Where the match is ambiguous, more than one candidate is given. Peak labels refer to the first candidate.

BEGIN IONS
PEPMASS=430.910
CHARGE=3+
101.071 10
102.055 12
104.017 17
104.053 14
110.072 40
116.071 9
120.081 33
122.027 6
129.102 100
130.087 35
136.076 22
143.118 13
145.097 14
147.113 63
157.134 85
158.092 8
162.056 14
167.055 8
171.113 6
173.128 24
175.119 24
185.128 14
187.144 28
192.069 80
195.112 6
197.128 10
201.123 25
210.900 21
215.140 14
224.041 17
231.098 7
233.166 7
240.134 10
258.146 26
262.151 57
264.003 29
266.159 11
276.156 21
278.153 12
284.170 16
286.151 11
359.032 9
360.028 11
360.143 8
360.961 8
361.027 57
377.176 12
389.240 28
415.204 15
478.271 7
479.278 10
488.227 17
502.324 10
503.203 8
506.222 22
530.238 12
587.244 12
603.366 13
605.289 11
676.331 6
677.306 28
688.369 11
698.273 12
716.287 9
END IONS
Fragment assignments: 147.11 y1 +K | 276.16 y2 +E | 389.24 y3 +I | 502.32 y4 +I | 603.37 y5 +T | 129.10 y1-18 | 130.09 y1-17 | 258.15 y2-18 | 102.06 immonium E
Candidate peptides:
1) KTEEISTIIEK 0.99
PTMs: none
Formula: C56H99N13O21
Monoisotopic mass: 1289.7078 Da
Cleavages seen: 5 of 10
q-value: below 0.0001

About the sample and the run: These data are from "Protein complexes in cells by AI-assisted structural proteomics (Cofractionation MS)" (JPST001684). The material is from Bacillus subtilis subsp. subtilis str. 168. Conditions of this sample: strain: 168. The digesting enzyme was trypsin. The instrument in this experiment was Q Exactive.